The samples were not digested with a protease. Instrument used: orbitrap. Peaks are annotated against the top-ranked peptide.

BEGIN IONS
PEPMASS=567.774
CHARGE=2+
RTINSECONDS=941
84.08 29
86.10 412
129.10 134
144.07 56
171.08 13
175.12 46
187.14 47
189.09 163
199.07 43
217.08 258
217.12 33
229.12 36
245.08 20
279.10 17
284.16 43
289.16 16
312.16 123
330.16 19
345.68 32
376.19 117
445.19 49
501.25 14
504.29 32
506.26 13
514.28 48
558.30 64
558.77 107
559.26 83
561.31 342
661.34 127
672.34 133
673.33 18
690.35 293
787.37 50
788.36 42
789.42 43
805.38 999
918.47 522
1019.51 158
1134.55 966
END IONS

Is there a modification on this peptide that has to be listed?
Modifications to report: none.

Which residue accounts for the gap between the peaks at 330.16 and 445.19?
The gap comes to 115.03. The residue that fits is aspartate (D), residue mass 115.03.

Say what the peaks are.
  805.38 y7
  1134.55 precursor
  918.47 y8
  86.10 L/I immonium
  561.31 y5
  690.35 y6
  217.08 b2
  189.09 a2
  1019.51 y9
  672.34 y6-H2O
  312.16 b3-H2O
  376.19 y3
  558.77 precursor-H2O^2+
  559.26 precursor-NH3^2+
  787.37 y7-H2O
  445.19 b4
  175.12 y1
  199.07 b2-H2O
  788.36 y7-NH3
  229.12 ID internal
  345.68 y6^2+
  504.29 y4
  84.08 K-NH3 immonium
  245.08 DE internal
  330.16 b3
  673.33 y6-NH3
  289.16 y2
  501.25 y9-H2O^2+

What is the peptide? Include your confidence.
DTIDEGKSNR 99%

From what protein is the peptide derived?
Kinesin-1 heavy chain (KIF5B, P33176), residues 181 to 190.

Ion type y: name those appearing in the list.
y1, y2, y3, y4, y5, y6, y7, y8 and y9.